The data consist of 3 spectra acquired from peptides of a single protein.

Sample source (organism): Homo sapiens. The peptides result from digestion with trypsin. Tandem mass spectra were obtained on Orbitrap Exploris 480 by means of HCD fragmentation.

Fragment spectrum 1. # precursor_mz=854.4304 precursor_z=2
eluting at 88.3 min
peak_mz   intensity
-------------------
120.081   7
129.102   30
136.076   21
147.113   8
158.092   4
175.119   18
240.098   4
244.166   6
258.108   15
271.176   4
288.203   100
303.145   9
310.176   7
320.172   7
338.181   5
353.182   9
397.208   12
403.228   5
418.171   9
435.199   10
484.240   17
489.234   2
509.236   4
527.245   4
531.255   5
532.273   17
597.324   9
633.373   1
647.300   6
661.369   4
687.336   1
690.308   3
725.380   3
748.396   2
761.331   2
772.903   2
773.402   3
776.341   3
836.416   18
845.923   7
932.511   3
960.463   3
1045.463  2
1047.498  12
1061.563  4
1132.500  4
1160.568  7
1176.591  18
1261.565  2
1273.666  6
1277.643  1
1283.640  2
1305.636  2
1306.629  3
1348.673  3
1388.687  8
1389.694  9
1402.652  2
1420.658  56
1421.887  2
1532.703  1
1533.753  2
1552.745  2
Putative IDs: {"YRDIISIAEDEDLR": 0.99}
Peak labels:
m/z 136.076: Imm-Y
m/z 158.092: y(1)-NH3
m/z 175.119: y(1)
m/z 271.176: y(2)-NH3
m/z 288.203: y(2)
m/z 303.145: b(2)-NH3
m/z 320.172: b(2)
m/z 403.228: y(3)
m/z 418.171: b(3)-NH3
m/z 435.199: b(3)
m/z 531.255: b(4)-NH3
m/z 532.273: y(4)
m/z 633.373: a(5)
m/z 647.300: y(5)
m/z 661.369: b(5)
m/z 748.396: b(6)
m/z 772.903: y(13)^2+
m/z 773.402: y(13)^2+ M+1
m/z 776.341: y(6)
m/z 845.923: precursor-NH3^2+
m/z 932.511: b(8)
m/z 960.463: y(8)
m/z 1047.498: y(9)
m/z 1061.563: b(9)
m/z 1160.568: y(10)
m/z 1176.591: b(10)
m/z 1273.666: y(11)
m/z 1277.643: a(11)
m/z 1305.636: b(11)
m/z 1306.629: b(11) M+1
m/z 1388.687: y(12)
m/z 1389.694: y(12) M+1
m/z 1402.652: b(12)-H2O
m/z 1420.658: b(12)
m/z 1533.753: b(13)

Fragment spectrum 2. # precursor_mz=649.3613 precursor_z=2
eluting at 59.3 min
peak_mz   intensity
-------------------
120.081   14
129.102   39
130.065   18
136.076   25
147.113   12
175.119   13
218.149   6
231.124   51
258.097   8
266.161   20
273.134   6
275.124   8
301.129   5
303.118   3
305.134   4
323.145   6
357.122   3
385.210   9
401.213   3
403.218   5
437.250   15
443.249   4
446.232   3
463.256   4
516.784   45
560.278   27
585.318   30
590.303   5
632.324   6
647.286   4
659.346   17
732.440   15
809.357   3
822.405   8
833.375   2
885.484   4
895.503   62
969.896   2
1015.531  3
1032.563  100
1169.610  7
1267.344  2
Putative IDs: {"KHHYLRPSLF": 0.99}
Peak labels:
m/z 120.081: Imm-F
m/z 136.076: Imm-Y
m/z 266.161: b(2)
m/z 273.134: int HY-CO
m/z 275.124: int HH
m/z 301.129: int HY
m/z 385.210: b(3)-H2O
m/z 403.218: b(3)
m/z 463.256: y(4)
m/z 516.784: y(8)^2+
m/z 585.318: y(9)^2+
m/z 732.440: y(6)
m/z 895.503: y(7)
m/z 1015.531: y(8)-NH3
m/z 1032.563: y(8)

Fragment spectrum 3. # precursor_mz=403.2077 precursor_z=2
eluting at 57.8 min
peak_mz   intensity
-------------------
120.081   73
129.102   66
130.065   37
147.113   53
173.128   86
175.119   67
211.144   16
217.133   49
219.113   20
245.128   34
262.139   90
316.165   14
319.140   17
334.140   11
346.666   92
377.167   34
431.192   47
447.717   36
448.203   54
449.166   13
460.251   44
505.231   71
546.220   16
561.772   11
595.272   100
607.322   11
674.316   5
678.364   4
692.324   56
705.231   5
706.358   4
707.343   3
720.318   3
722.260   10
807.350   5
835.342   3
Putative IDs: {"LPFADDK": 0.99}
Peak labels:
m/z 120.081: Imm-F
m/z 129.102: y(1)-H2O
m/z 147.113: y(1)
m/z 211.144: b(2)
m/z 217.133: int PF-CO
m/z 219.113: int FA
m/z 245.128: int PF
m/z 262.139: y(2)
m/z 316.165: int PFA
m/z 334.140: int FAD
m/z 346.666: y(6)^2+
m/z 377.167: y(3)
m/z 431.192: int PFAD
m/z 448.203: y(4)
m/z 449.166: int FADD
m/z 546.220: int PFADD
m/z 595.272: y(5)
m/z 674.316: y(6)-H2O
m/z 692.324: y(6)

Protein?
X-ray repair cross-complementing protein 6 (XRCC6, P12956).

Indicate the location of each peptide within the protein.
YRDIISIAEDEDLR (217-230), KHHYLRPSLF (358-367), LPFADDK (437-443).

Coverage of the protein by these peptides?
Together they cover 31 out of 609 residues (5%).